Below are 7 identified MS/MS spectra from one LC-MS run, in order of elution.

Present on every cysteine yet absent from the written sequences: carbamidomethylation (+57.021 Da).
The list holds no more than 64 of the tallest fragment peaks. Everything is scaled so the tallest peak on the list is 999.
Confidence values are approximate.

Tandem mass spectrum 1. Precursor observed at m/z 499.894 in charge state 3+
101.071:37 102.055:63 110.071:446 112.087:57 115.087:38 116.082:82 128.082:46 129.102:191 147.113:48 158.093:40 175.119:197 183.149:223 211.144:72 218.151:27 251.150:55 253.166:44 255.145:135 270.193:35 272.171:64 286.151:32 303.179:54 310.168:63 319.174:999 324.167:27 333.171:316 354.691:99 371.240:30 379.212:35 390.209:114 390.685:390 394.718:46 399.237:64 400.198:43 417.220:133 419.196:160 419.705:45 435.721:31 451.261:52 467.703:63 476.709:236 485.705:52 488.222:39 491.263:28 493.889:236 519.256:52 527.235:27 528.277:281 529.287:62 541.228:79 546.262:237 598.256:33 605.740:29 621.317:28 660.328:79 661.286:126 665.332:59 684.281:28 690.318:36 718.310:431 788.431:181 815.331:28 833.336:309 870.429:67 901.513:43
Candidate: LREEHDGDENQR [near certain, 99%]
Calculated monoisotopic mass: 1496.6604 Da | Matched intensity: 59% | Species: Marchantia polymorpha
What each peak is:
101.071 37 immonium Q
102.055 63 immonium E
110.071 446 immonium H
112.087 57 immonium R-NH3
115.087 38 ?
116.082 82 ?
128.082 46 ?
129.102 191 ?
147.113 48 ?
158.093 40 y1-NH3
175.119 197 y1
183.149 223 ?
211.144 72 ?
218.151 27 ?
251.150 55 ?
253.166 44 b2-NH3
255.145 135 ?
270.193 35 b2
272.171 64 ?
286.151 32 y2-NH3
303.179 54 y2
310.168 63 ?
319.174 999 ?
324.167 27 b5-H2O++
333.171 316 b5++
354.691 99 ?
371.240 30 a3
379.212 35 ?
390.209 114 ?
390.685 390 b6++
394.718 46 ?
399.237 64 b3
400.198 43 y3-NH3
417.220 133 y3
419.196 160 b7++
419.705 45 ?
435.721 31 ?
451.261 52 ?
467.703 63 b8-H2O++
476.709 236 b8++
485.705 52 y8++
488.222 39 ?
491.263 28 ?
493.889 236 parent-H2O+++
519.256 52 ?
527.235 27 ?
528.277 281 b4
529.287 62 ?
541.228 79 b9++
546.262 237 y4
598.256 33 b10++
605.740 29 y10-H2O++
621.317 28 ?
660.328 79 ?
661.286 126 y5
665.332 59 b5
684.281 28 y11-NH3++
690.318 36 ?
718.310 431 y6
788.431 181 ?
815.331 28 y7-H2O
833.336 309 y7
870.429 67 ?
901.513 43 ?

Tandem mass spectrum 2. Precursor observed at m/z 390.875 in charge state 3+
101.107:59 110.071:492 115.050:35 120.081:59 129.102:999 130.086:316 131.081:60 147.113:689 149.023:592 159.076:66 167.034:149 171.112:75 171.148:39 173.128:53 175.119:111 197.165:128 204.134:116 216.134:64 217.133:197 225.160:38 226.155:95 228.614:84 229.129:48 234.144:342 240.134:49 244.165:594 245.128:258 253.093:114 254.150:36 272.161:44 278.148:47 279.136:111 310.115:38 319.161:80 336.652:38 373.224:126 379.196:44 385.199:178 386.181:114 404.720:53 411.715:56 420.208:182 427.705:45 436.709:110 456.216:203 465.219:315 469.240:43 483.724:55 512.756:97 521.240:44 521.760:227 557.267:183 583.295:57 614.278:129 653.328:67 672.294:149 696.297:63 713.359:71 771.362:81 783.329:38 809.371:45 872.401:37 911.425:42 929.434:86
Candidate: KLGTVDHGESK [near certain, 99%]
Calculated monoisotopic mass: 1169.6041 Da | Matched intensity: 62% | Species: Marchantia polymorpha
What each peak is:
101.107 59 a1
110.071 492 immonium H
115.050 35 ?
120.081 59 ?
129.102 999 y1-H2O
130.086 316 y1-NH3
131.081 60 internal GT-CO
147.113 689 y1
149.023 592 ?
159.076 66 internal GT
167.034 149 ?
171.112 75 internal LG
171.148 39 ?
173.128 53 ?
175.119 111 ?
197.165 128 ?
204.134 116 ?
216.134 64 y2-H2O
217.133 197 ?
225.160 38 b2-NH3
226.155 95 ?
228.614 84 ?
229.129 48 ?
234.144 342 y2
240.134 49 ?
244.165 594 ?
245.128 258 ?
253.093 114 internal DH
254.150 36 internal LGT-H2O
272.161 44 internal LGT
278.148 47 ?
279.136 111 y5++
310.115 38 internal DHG
319.161 80 ?
336.652 38 y6++
373.224 126 ?
379.196 44 ?
385.199 178 parent-NH3+++
386.181 114 y7++
404.720 53 b8++
411.715 56 ?
420.208 182 y4
427.705 45 y8-H2O++
436.709 110 y8++
456.216 203 y9-H2O++
465.219 315 y9++
469.240 43 b9++
483.724 55 ?
512.756 97 b10++
521.240 44 ?
521.760 227 y10++
557.267 183 y5
583.295 57 ?
614.278 129 ?
653.328 67 ?
672.294 149 y6
696.297 63 ?
713.359 71 ?
771.362 81 y7
783.329 38 ?
809.371 45 ?
872.401 37 y8
911.425 42 y9-H2O
929.434 86 y9

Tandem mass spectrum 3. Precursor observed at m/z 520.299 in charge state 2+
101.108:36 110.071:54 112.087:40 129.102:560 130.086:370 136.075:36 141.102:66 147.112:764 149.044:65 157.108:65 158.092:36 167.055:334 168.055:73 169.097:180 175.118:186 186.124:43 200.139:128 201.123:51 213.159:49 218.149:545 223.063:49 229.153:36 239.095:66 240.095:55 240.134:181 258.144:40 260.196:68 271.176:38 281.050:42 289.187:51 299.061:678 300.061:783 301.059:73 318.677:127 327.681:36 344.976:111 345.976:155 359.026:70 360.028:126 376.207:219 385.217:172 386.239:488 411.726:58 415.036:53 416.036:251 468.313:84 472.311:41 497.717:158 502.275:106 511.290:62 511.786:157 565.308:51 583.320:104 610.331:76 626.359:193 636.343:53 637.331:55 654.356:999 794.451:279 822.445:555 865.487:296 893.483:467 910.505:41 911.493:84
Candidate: RVEPTAPAAK [near certain, 99%]
Calculated monoisotopic mass: 1038.5822 Da | Matched intensity: 64%
What each peak is:
101.108 36 immonium K
110.071 54 ?
112.087 40 immonium R-NH3
129.102 560 y1-H2O
130.086 370 y1-NH3
136.075 36 ?
141.102 66 internal AP-CO
147.112 764 y1
149.044 65 ?
157.108 65 ?
158.092 36 ?
167.055 334 ?
168.055 73 ?
169.097 180 internal AP
175.118 186 ?
186.124 43 ?
200.139 128 y2-H2O
201.123 51 y2-NH3
213.159 49 ?
218.149 545 y2
223.063 49 ?
229.153 36 ?
239.095 66 ?
240.095 55 ?
240.134 181 internal APA
258.144 40 ?
260.196 68 ?
271.176 38 y3-H2O
281.050 42 ?
289.187 51 y3
299.061 678 ?
300.061 783 ?
301.059 73 ?
318.677 127 b6-H2O++
327.681 36 b6++
344.976 111 ?
345.976 155 ?
359.026 70 ?
360.028 126 ?
376.207 219 b7++
385.217 172 b3
386.239 488 y4
411.726 58 b8++
415.036 53 ?
416.036 251 ?
468.313 84 ?
472.311 41 ?
497.717 158 ?
502.275 106 ?
511.290 62 parent-H2O++
511.786 157 parent-NH3++
565.308 51 b5-H2O
583.320 104 b5
610.331 76 ?
626.359 193 a6
636.343 53 b6-H2O
637.331 55 b6-NH3
654.356 999 b6
794.451 279 a8
822.445 555 b8
865.487 296 a9
893.483 467 b9
910.505 41 ?
911.493 84 ?

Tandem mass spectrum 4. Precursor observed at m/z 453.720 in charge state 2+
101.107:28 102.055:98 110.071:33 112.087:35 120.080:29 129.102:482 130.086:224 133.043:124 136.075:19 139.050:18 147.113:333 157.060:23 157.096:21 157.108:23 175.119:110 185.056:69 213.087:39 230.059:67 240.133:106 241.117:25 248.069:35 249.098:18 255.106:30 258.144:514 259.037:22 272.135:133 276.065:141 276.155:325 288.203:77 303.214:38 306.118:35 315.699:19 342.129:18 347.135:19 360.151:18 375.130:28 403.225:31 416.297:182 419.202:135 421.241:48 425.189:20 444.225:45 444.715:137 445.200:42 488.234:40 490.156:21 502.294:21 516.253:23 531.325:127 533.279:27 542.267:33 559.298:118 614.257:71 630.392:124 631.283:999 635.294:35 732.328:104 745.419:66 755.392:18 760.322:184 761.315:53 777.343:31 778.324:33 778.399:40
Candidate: RDFPDEK [near certain, 99%]
Calculated monoisotopic mass: 905.4243 Da | Matched intensity: 66% | Species: Marchantia polymorpha
What each peak is:
101.107 28 immonium K
102.055 98 immonium E
110.071 33 ?
112.087 35 immonium R-NH3
120.080 29 immonium F
129.102 482 y1-H2O
130.086 224 y1-NH3
133.043 124 ?
136.075 19 ?
139.050 18 ?
147.113 333 y1
157.060 23 ?
157.096 21 ?
157.108 23 ?
175.119 110 ?
185.056 69 ?
213.087 39 internal PD
230.059 67 ?
240.133 106 ?
241.117 25 ?
248.069 35 ?
249.098 18 ?
255.106 30 b2-NH3
258.144 514 y2-H2O
259.037 22 ?
272.135 133 b2
276.065 141 ?
276.155 325 y2
288.203 77 ?
303.214 38 ?
306.118 35 ?
315.699 19 ?
342.129 18 internal PDE
347.135 19 ?
360.151 18 ?
375.130 28 ?
403.225 31 ?
416.297 182 ?
419.202 135 b3
421.241 48 ?
425.189 20 ?
444.225 45 ?
444.715 137 parent-H2O++
445.200 42 parent-NH3++
488.234 40 y4
490.156 21 ?
502.294 21 ?
516.253 23 b4
531.325 127 ?
533.279 27 ?
542.267 33 ?
559.298 118 ?
614.257 71 b5-NH3
630.392 124 ?
631.283 999 b5
635.294 35 y5
732.328 104 y6-H2O
745.419 66 ?
755.392 18 ?
760.322 184 b6
761.315 53 ?
777.343 31 ?
778.324 33 ?
778.399 40 ?

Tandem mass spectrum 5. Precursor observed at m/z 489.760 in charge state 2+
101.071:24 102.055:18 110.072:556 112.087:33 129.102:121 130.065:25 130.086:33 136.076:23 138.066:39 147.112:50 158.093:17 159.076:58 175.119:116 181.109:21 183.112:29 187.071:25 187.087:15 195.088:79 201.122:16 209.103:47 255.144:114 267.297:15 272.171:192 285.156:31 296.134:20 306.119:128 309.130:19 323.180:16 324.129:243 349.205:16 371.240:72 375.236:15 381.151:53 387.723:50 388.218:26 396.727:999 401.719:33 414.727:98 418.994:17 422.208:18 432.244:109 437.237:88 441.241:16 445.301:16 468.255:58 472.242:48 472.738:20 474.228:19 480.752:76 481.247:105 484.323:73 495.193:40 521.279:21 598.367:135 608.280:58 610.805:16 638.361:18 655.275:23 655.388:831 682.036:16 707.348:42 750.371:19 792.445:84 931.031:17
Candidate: DAHGNLVPR [near certain, 99%]
Calculated monoisotopic mass: 977.5043 Da | Matched intensity: 80%
What each peak is:
101.071 24 ?
102.055 18 ?
110.072 556 immonium H
112.087 33 immonium R-NH3
129.102 121 ?
130.065 25 ?
130.086 33 ?
136.076 23 ?
138.066 39 ?
147.112 50 ?
158.093 17 y1-NH3
159.076 58 a2
175.119 116 y1
181.109 21 internal AH-CO
183.112 29 ?
187.071 25 b2
187.087 15 ?
195.088 79 internal HG
201.122 16 ?
209.103 47 internal AH
255.144 114 y2-NH3
267.297 15 ?
272.171 192 y2
285.156 31 internal GNL
296.134 20 a3
306.119 128 b3-H2O
309.130 19 internal HGN
323.180 16 ?
324.129 243 b3
349.205 16 ?
371.240 72 y3
375.236 15 ?
381.151 53 b4
387.723 50 ?
388.218 26 ?
396.727 999 y7++
401.719 33 ?
414.727 98 ?
418.994 17 ?
422.208 18 ?
432.244 109 y8++
437.237 88 ?
441.241 16 ?
445.301 16 ?
468.255 58 ?
472.242 48 ?
472.738 20 ?
474.228 19 ?
480.752 76 parent-H2O++
481.247 105 parent-NH3++
484.323 73 y4
495.193 40 b5
521.279 21 ?
598.367 135 y5
608.280 58 b6
610.805 16 ?
638.361 18 y6-NH3
655.275 23 ?
655.388 831 y6
682.036 16 ?
707.348 42 b7
750.371 19 ?
792.445 84 y7
931.031 17 ?

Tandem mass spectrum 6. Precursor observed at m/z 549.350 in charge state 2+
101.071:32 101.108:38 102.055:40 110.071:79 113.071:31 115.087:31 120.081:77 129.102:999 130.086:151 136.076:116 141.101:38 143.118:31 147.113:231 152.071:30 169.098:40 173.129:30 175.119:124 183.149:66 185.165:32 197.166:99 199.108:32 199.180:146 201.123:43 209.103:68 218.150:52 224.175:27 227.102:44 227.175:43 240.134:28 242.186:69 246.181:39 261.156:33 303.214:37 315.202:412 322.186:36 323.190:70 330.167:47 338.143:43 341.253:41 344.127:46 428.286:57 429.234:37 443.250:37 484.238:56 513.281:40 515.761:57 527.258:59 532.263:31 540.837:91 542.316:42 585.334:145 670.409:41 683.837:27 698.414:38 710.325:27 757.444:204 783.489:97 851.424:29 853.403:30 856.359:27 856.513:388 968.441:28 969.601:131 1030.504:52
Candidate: KIVTEVLPAK [near certain, 99%]
Calculated monoisotopic mass: 1096.6856 Da | Matched intensity: 59% | Species: Marchantia polymorpha
What each peak is:
101.071 32 ?
101.108 38 a1
102.055 40 immonium E
110.071 79 ?
113.071 31 ?
115.087 31 ?
120.081 77 ?
129.102 999 y1-H2O
130.086 151 y1-NH3
136.076 116 ?
141.101 38 ?
143.118 31 ?
147.113 231 y1
152.071 30 ?
169.098 40 ?
173.129 30 ?
175.119 124 ?
183.149 66 ?
185.165 32 ?
197.166 99 ?
199.108 32 ?
199.180 146 ?
201.123 43 y2-NH3
209.103 68 ?
218.150 52 y2
224.175 27 b2-H2O
227.102 44 ?
227.175 43 ?
240.134 28 ?
242.186 69 b2
246.181 39 ?
261.156 33 ?
303.214 37 ?
315.202 412 y3
322.186 36 ?
323.190 70 ?
330.167 47 internal VTE
338.143 43 ?
341.253 41 b3
344.127 46 ?
428.286 57 y4
429.234 37 internal VTEV
443.250 37 internal IVTE
484.238 56 ?
513.281 40 ?
515.761 57 ?
527.258 59 ?
532.263 31 ?
540.837 91 parent-NH3++
542.316 42 ?
585.334 145 ?
670.409 41 b6
683.837 27 ?
698.414 38 ?
710.325 27 ?
757.444 204 y7
783.489 97 b7
851.424 29 ?
853.403 30 ?
856.359 27 ?
856.513 388 y8
968.441 28 ?
969.601 131 y9
1030.504 52 ?

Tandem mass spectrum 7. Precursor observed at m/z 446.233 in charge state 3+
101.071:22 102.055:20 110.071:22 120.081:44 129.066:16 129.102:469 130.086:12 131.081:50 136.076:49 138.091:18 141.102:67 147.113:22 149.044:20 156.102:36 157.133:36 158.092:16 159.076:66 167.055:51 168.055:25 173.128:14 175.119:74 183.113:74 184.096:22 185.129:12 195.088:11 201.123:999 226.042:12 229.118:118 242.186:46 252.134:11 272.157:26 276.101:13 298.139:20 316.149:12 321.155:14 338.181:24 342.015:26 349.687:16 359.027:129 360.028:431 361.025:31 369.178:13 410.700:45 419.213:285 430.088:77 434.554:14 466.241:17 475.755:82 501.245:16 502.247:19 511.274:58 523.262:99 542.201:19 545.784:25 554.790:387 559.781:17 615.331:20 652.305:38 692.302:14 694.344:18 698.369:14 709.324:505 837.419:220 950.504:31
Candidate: DLSAIKGEGQYR [near certain, 99%]
Calculated monoisotopic mass: 1335.6783 Da | Matched intensity: 65% | Species: Marchantia polymorpha
What each peak is:
101.071 22 immonium Q
102.055 20 immonium E
110.071 22 ?
120.081 44 ?
129.066 16 ?
129.102 469 ?
130.086 12 ?
131.081 50 internal SA-CO
136.076 49 immonium Y
138.091 18 ?
141.102 67 ?
147.113 22 ?
149.044 20 ?
156.102 36 ?
157.133 36 internal AI-CO
158.092 16 y1-NH3
159.076 66 internal SA
167.055 51 ?
168.055 25 ?
173.128 14 ?
175.119 74 y1
183.113 74 ?
184.096 22 ?
185.129 12 internal AI
195.088 11 ?
201.123 999 a2
226.042 12 ?
229.118 118 b2
242.186 46 internal IK
252.134 11 ?
272.157 26 internal LSA
276.101 13 ?
298.139 20 b3-H2O
316.149 12 b3
321.155 14 y2-NH3
338.181 24 y2
342.015 26 ?
349.687 16 ?
359.027 129 ?
360.028 431 ?
361.025 31 ?
369.178 13 b4-H2O
410.700 45 y7-NH3++
419.213 285 y7++
430.088 77 ?
434.554 14 ?
466.241 17 y3
475.755 82 y8++
501.245 16 ?
502.247 19 ?
511.274 58 y9++
523.262 99 y4
542.201 19 ?
545.784 25 y10-H2O++
554.790 387 y10++
559.781 17 ?
615.331 20 ?
652.305 38 y5
692.302 14 y6-NH3
694.344 18 ?
698.369 14 ?
709.324 505 y6
837.419 220 y7
950.504 31 y8

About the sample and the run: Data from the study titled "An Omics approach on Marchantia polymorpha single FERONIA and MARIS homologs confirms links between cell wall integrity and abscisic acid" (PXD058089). The sample was taken from Marchantia polymorpha. Sample details: run type: fraction series; material: thallus with rhizoids; pooled conditions: Tak-1, Tak-2, Mpfer-1, Mpmri-1; extract: strong cation exchange fractionation; fraction: SCX fraction 8. Peptides were produced with trypsin as the protease. These are HCD spectra acquired on Q Exactive Plus.